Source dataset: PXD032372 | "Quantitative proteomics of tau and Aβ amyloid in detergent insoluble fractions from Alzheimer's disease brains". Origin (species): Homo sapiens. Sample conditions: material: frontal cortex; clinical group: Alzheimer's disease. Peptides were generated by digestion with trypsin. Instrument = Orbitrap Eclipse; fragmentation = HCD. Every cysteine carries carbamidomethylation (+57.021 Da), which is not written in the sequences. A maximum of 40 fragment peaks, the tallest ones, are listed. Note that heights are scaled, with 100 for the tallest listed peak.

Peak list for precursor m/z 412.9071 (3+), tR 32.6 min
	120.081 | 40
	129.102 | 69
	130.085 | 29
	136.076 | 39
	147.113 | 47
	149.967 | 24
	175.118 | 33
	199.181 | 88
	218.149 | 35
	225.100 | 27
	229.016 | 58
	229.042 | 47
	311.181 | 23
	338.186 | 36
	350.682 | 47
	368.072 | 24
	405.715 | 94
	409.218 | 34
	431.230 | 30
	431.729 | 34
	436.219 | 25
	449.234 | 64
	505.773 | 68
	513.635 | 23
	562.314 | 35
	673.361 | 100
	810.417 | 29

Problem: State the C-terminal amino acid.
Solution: Lysine, written K.

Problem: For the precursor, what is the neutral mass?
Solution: 1235.699 Da = 3 × (m/z − 1.00728).

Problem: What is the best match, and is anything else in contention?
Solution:
#1 LLLSHGANVNAK, probability 99%

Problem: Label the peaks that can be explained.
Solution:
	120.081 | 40 [?]
	129.102 | 69 [y_1-H2O]
	130.085 | 29 [y_1-NH3]
	136.076 | 39 [?]
	147.113 | 47 [y_1]
	149.967 | 24 [?]
	175.118 | 33 [?]
	199.181 | 88 [a_2]
	218.149 | 35 [y_2]
	225.100 | 27 [internal SH]
	229.016 | 58 [?]
	229.042 | 47 [?]
	311.181 | 23 [?]
	338.186 | 36 [?]
	350.682 | 47 [?]
	368.072 | 24 [?]
	405.715 | 94 [y_8(2+)]
	409.218 | 34 [?]
	431.230 | 30 [?]
	431.729 | 34 [?]
	436.219 | 25 [?]
	449.234 | 64 [y_9(2+)]
	505.773 | 68 [y_10(2+)]
	513.635 | 23 [?]
	562.314 | 35 [y_11(2+)]
	673.361 | 100 [y_7]
	810.417 | 29 [y_8]

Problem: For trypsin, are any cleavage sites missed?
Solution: None present.

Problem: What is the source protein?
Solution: Protein phosphatase 1 regulatory inhibitor subunit 16B (PPP1R16B, Q96T49), residues 119 to 130.

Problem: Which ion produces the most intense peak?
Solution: Ion y_7 is the peak at m/z 673.361: the last 7 residues (GANVNAK), charge 1+.